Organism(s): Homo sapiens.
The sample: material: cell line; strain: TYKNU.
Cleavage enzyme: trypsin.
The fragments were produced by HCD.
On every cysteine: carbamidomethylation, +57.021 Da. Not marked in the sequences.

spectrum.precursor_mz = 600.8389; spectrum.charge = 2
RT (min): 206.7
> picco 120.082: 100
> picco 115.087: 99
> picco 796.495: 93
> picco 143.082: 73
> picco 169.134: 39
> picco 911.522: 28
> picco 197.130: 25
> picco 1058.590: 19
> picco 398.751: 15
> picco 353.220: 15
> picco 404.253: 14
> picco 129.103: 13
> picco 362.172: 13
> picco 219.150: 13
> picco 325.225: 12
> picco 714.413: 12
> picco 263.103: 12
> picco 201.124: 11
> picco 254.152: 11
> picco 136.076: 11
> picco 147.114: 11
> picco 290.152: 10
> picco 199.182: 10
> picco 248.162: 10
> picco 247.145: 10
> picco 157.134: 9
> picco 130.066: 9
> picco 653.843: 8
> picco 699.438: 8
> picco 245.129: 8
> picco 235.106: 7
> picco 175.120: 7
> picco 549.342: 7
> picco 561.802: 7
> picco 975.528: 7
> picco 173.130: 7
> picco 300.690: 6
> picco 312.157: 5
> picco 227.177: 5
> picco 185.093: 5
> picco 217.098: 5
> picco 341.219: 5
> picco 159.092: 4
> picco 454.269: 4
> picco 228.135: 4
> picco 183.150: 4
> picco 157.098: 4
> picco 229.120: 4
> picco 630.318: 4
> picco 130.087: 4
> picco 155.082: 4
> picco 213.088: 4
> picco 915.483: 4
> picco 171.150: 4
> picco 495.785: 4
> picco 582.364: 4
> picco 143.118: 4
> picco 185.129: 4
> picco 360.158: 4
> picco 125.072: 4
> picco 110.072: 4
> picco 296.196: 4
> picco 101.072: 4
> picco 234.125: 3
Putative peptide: [+43.0058]-VFDPVPVGVTK
Reliability: 99%
PTMs: carbamylation on the N-terminus; Protein match: ATP-dependent RNA helicase A (DHX9, Q08211); Position in protein: 698-708; Protein's organism: Homo sapiens; Order not shown by the fragments: P6-V7, G8-V9
Peaks accounted for: 115.087 a(1), 120.082 imm(F), 129.103 y(1)-H2O, 130.087 y(1)-NH3, 143.082 b(1), 147.114 y(1), 157.098 int VG, 169.134 int PV-CO, 173.130 int VT-CO, 185.093 int DP-CO, 197.130 int PV, 201.124 int VT, 213.088 int DP, 235.106 int FD-CO, 248.162 y(2), 254.152 int PVG, 263.103 int FD, 290.152 b(2), 296.196 int VPV, 300.690 y(6)++, 312.157 int DPV, 341.219 y(7)-H2O++, 353.220 int VPVG, 360.158 int FDP, 398.751 y(8)++, 404.253 y(4), 454.269 int PVGVT, 549.342 int PVPVGV, 582.364 y(6)-H2O, 699.438 y(7), 796.495 y(8), 911.522 y(9), 1058.590 y(10)